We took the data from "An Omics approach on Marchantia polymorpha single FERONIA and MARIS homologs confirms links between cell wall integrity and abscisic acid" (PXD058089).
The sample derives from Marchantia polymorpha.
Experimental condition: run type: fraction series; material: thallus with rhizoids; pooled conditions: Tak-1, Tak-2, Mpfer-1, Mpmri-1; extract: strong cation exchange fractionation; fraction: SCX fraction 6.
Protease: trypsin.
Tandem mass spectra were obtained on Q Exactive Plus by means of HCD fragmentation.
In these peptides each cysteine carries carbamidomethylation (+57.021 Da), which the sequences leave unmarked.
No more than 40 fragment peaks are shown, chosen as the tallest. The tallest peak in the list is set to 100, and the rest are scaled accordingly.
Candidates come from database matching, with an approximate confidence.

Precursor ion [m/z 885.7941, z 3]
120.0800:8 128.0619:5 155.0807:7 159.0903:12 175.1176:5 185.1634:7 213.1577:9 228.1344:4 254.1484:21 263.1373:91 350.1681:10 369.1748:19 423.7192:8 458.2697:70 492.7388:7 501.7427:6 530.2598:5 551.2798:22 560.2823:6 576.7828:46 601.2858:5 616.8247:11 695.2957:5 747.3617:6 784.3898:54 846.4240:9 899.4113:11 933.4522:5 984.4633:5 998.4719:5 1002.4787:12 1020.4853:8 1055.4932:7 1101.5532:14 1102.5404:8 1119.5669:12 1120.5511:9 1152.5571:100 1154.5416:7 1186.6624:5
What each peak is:
- y1+ +R, 175.1176
- y4+ +PSV, 458.2697
- y7+ +PND, 784.3898
- y8+ +D, 899.4113
- y9+ +V, 998.4719
- y10+ +G, 1055.4932
- y11+ +P, 1152.5571
- y11++, 576.7828
- b2+ +VL, 213.1577
- b7+, 747.3617
- b8+ +V, 846.4240
- b9+ +S, 933.4522
- b10+ +S, 1020.4853
- b11+ +V, 1119.5669
- b10-H2O+, 1002.4787
- b11-H2O+, 1101.5532
- b11-NH3+, 1102.5404
- a2+, 185.1634
- int PG, 155.0807
- int PGV, 254.1484
- int PGVD, 369.1748
- immonium F, 120.0800
Matches:
1. VLGDQSFVSSVLASLPGVDPNDPSVR (99%)
Backbone bonds with an ion: 13 of 25
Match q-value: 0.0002
Order taken from the database: V1-L2, G3-F7, L12-L15, P20-D22, P23-V25